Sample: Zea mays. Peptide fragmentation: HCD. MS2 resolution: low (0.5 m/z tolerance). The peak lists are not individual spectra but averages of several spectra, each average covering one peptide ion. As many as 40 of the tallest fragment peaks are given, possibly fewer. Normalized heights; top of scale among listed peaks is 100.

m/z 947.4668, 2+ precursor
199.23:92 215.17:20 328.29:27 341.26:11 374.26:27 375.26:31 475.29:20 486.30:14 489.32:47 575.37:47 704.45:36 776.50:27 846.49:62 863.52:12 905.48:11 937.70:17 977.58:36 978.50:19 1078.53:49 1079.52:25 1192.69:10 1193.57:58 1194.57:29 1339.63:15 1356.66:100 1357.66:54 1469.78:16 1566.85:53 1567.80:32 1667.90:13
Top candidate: IITPIYDTMAAEAENNK - 99%
Share of listed intensity explained: 85%; Bond coverage: 11 of 16; Stretches of unproven order: A13-E14, N15-K17
Labelled peaks:
| m/z | ion |
|---|---|
| 1356.66 | y12 |
| 199.23 | a2 |
| 846.49 | y8 |
| 1193.57 | y11 |
| 1357.66 | y12 isotope |
| 1566.85 | y14 |
| 1078.53 | y10 |
| 489.32 | y9^2+ |
| 575.37 | y5 |
| 977.58 | y9 |
| 704.45 | y6 |
| 1567.80 | y14 isotope |
| 375.26 | y3 |
| 1194.57 | y11 isotope |
| 328.29 | b3 |
| 1079.52 | y10 isotope |
| 978.50 | y9 isotope |
| 1469.78 | y13 |
| 1339.63 | y12-17 |
| 486.30 | y4-18 |
| 1667.90 | y15 |